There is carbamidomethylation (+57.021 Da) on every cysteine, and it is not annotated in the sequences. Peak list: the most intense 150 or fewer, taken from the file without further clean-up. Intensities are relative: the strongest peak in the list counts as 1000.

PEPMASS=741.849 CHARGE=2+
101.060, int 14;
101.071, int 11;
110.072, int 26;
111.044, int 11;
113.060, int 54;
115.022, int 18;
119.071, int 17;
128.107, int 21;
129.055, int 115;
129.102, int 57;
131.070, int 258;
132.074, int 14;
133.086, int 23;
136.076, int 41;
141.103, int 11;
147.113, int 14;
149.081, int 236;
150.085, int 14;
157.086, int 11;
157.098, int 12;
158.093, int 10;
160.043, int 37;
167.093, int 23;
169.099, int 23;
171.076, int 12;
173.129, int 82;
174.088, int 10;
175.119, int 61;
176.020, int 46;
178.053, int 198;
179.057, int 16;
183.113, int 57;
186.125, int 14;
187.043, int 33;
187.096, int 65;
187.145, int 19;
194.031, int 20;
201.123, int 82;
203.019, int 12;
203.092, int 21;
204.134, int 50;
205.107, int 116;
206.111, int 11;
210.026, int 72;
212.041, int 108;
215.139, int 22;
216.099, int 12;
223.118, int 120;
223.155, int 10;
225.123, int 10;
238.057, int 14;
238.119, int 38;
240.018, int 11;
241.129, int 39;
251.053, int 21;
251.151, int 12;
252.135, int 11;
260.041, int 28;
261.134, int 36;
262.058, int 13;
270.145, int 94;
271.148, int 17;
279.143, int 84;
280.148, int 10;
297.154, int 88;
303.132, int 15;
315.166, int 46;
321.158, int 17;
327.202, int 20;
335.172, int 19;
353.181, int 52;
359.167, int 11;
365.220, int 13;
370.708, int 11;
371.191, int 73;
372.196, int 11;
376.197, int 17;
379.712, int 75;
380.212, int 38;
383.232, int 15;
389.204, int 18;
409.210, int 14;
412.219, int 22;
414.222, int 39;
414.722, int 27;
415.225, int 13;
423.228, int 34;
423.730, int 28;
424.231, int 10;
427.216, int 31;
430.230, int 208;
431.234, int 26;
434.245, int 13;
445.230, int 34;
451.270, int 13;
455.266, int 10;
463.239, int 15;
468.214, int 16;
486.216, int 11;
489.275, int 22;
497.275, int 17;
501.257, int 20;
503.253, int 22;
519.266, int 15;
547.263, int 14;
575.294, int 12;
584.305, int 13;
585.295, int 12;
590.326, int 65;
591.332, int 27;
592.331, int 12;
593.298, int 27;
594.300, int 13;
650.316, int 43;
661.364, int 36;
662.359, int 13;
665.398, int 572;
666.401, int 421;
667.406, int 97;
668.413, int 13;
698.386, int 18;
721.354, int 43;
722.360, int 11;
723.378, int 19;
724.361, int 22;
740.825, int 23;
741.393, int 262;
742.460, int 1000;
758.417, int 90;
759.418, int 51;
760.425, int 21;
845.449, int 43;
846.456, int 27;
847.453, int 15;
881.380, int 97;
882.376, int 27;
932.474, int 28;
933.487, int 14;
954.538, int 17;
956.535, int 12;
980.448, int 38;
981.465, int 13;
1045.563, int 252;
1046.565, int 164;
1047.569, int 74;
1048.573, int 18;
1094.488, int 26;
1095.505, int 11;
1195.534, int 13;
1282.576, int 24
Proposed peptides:
- VTSTNVCAGYPEGK, probability 99%
Modifications: only the fixed ones
Share of listed intensity explained: 17%
Cleavages seen: 11 of 13
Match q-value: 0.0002
Organism: Mus musculus
Precursor neutral mass: 1481.683 Da
Annotated peaks:
y4 430.230
y8 881.380
b3-18 270.145
a2 173.129
b2 201.123
b4-18 371.191
y1-18 129.102
b2-18 183.113
y2 204.134
y3-18 315.166
y7 721.354
y6 650.316
imm. Y 136.076
y9 980.448
y5 593.298
y8 iso1 882.376
y10 1094.488
y4 iso1 431.234
y12 1282.576
b5 503.253
y4-18 412.219
b4 389.204
b3-18 iso1 271.148
int STN 303.132
y1 147.113
y2-18 186.125
y11 1195.534
b6-18 584.305
y5 iso1 594.300
b6-17 585.295
b4-18 iso1 372.196
y7 iso1 722.360
b5-17 486.216

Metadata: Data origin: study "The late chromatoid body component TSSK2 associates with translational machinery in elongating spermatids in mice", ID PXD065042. Sample: Mus musculus. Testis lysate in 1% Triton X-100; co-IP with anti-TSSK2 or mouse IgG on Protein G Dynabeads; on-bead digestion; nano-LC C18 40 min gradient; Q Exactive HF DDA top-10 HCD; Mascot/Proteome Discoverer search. Experimental condition: strain: C57BL/6; material: testis lysate; treatment: anti-TSSK2 immunoprecipitation; extract: co-immunoprecipitation on Protein G beads. Proteins were proteolysed with trypsin. Spectra were recorded on Q Exactive HF using HCD fragmentation.